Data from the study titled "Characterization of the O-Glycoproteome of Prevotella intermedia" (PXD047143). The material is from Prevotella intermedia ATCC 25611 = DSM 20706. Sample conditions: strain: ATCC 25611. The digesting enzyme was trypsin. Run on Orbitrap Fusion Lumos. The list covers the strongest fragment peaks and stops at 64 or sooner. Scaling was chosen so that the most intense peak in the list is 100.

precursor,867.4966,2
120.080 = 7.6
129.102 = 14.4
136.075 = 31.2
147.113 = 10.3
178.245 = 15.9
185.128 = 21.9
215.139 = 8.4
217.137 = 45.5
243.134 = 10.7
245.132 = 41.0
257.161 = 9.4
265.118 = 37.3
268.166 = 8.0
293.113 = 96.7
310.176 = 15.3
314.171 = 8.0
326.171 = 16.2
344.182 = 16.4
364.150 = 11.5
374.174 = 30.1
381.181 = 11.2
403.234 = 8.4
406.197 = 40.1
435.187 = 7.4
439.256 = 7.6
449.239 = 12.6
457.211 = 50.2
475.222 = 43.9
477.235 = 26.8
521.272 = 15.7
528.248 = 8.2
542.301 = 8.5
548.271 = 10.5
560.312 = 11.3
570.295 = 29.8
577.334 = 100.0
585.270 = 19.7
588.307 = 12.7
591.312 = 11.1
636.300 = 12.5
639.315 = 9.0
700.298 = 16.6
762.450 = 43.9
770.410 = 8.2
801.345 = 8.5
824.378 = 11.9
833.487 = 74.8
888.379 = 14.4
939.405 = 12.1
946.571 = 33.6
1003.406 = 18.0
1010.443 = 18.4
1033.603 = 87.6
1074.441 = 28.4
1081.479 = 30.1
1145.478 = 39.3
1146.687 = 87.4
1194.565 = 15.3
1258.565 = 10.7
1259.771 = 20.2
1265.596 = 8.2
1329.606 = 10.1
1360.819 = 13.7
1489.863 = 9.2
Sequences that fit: {"MLETILSIAGKPGLYK": "high, 99%"}
Modified residues: none; Calculated mass: 1732.9797 Da; Observed mass: 1732.979 Da; Residues whose order the peaks leave open: M1-L2, G10-K11, P12-L14
Ions assigned:
577.33,y5
1033.60,y10
1146.69,y11
833.49,y8
457.21,b4-H2O
217.14,a2
762.45,y7
475.22,b4
245.13,b2
946.57,y9
136.08,imm. Y
374.17,b3
570.30,b5-H2O
185.13,int(IA)
1259.77,y12
344.18,int(LET)
326.17,int(LET-H2O)
310.18,y2
129.10,y1-H2O
1360.82,y13
588.31,b5
560.31,y5-NH3
243.13,int(LE)
147.11,y1
257.16,int(AGK)
1489.86,y14
215.14,int(TI)
770.41,b7-H2O
268.17,int(PGL)